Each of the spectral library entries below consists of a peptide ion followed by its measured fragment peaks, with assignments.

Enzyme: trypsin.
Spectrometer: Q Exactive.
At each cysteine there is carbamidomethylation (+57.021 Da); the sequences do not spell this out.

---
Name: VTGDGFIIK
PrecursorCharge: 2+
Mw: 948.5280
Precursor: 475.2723
mzs: [110.072, 120.081, 129.102, 130.087, 143.118, 147.113, 157.133, 158.092, 167.092, 173.129, 175.119, 195.087, 201.123, 217.138, 233.164, 239.113, 255.206, 260.197, 271.176, 318.182, 331.139, 331.188, 349.151, 373.279, 377.147, 435.269, 460.184, 462.234, 478.193, 490.224, 505.255, 577.370, 711.381, 749.421, 812.433, 822.418, 850.464, 932.466, 933.456, 1091.496]
intensities: [100, 23, 7, 5, 4, 7, 8, 4, 6, 15, 17, 10, 5, 5, 4, 6, 15, 8, 5, 4, 4, 10, 7, 4, 6, 4, 4, 5, 4, 4, 9, 5, 11, 7, 21, 10, 8, 10, 5, 6]
ion: [null, "imm. F", "y1-H2O", "y1-NH3", null, "y1", null, null, null, "a2", null, null, "b2", null, null, null, null, "y2", null, "int GFI", null, null, null, "y3", "int GDGF", null, null, null, null, null, null, "y5", null, "y7", null, null, "y8", null, null, null]
ID confidence: near certain

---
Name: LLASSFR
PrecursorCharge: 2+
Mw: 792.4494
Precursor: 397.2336
mzs: [112.088, 113.071, 115.087, 116.071, 120.081, 129.103, 136.076, 147.113, 157.098, 157.134, 159.077, 175.120, 185.129, 190.098, 193.098, 199.181, 207.114, 227.176, 228.099, 235.109, 246.109, 259.166, 304.131, 305.160, 315.177, 322.188, 361.193, 365.182, 374.183, 392.193, 409.222, 479.228, 496.253, 525.267, 532.253, 549.279, 550.270, 567.291, 582.289, 680.374]
intensities: [3, 2, 4, 3, 35, 10, 9, 4, 2, 5, 3, 21, 3, 6, 3, 51, 11, 10, 7, 4, 2, 3, 2, 13, 12, 3, 3, 2, 2, 7, 6, 3, 25, 2, 2, 7, 5, 100, 2, 25]
ion: ["imm. R-NH3", null, null, null, "imm. F", null, null, null, null, "int LA-CO", "int AS", "y1", "int LA", null, null, "a2", "int SF-CO", "b2", "int ASS-H2O", "int SF", "int ASS", null, null, "y2-NH3", null, "y2", null, null, null, "y3-NH3", "y3", "y4-NH3", "y4", null, null, "y5-H2O", "y5-NH3", "y5", null, "y6"]
ID confidence: near certain

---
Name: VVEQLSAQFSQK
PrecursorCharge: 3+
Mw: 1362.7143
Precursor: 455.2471
mzs: [101.070, 102.056, 110.072, 120.081, 129.066, 129.103, 131.082, 136.076, 147.077, 147.113, 159.077, 171.150, 175.120, 185.166, 199.145, 200.103, 201.124, 213.160, 216.098, 229.119, 231.114, 240.098, 240.134, 257.162, 258.107, 258.145, 259.166, 260.197, 275.171, 288.119, 309.156, 328.188, 345.215, 357.177, 362.205, 509.272, 620.306, 637.332, 708.366, 795.397]
intensities: [62, 25, 24, 100, 39, 64, 20, 68, 14, 47, 25, 86, 32, 39, 51, 20, 27, 10, 14, 17, 17, 39, 13, 14, 33, 27, 27, 10, 12, 12, 10, 12, 10, 15, 42, 49, 30, 11, 15, 20]
ion: ["imm. Q", "imm. E", null, "imm. F", null, "y1-H2O", "int SA-CO", null, null, "y1", "int SA", "a2", null, null, "b2", "int AQ", "int LS", null, "int SQ", "int VE", null, "int EQ-H2O", null, "y2-H2O", "int EQ", "y2-NH3", null, null, "y2", null, null, "b3", null, "int VEQ", "y3", "y4", "y5-NH3", "y5", "y6", "y7"]
ID confidence: near certain